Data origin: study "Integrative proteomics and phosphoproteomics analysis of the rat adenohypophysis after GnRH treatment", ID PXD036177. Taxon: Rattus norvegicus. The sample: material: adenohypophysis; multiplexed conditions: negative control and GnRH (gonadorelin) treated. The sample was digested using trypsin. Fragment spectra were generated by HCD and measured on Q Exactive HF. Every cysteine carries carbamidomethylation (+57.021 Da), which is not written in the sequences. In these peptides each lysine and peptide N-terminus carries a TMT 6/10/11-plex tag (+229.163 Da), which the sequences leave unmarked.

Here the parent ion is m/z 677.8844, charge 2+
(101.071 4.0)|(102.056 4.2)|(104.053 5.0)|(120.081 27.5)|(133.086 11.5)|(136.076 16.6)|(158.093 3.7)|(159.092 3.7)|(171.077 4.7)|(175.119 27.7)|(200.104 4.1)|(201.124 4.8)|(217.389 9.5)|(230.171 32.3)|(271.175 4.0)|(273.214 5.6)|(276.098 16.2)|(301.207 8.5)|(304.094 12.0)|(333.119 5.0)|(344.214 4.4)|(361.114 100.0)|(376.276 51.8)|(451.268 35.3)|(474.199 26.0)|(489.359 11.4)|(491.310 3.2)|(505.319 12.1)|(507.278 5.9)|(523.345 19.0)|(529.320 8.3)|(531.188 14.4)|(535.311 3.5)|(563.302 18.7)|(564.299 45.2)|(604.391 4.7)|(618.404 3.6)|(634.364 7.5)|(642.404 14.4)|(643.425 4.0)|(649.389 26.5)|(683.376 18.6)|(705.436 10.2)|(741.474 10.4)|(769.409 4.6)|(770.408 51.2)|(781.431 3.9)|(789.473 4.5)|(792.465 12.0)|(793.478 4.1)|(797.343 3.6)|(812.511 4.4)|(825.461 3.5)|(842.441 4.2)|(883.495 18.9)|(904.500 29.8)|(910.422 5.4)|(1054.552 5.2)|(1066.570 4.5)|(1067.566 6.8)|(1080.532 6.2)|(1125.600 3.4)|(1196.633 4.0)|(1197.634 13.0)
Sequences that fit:
  AFDLIDYLR, confident
Modified residues: only the fixed ones
Precursor error: +3.5 ppm
From protein: Leucyl-cystinyl aminopeptidase (Lnpep, P97629)
Protein's organism: Rattus norvegicus
Precursor neutral mass: 1353.754 Da
Interpreted peaks: y1 +R (175.119); y3 +YL (451.268); y6 +LID (792.465); y8 +FD (1054.552); b1 +A (301.207); b3 +FD (563.302); b5 +LI (789.473); b6 +D (904.500); b7 +Y (1067.566); y1-NH3 (158.093); y2-NH3 (271.175); a1 (273.214); a3 (535.311); imm F (120.081); imm Y (136.076); whole tag (230.171)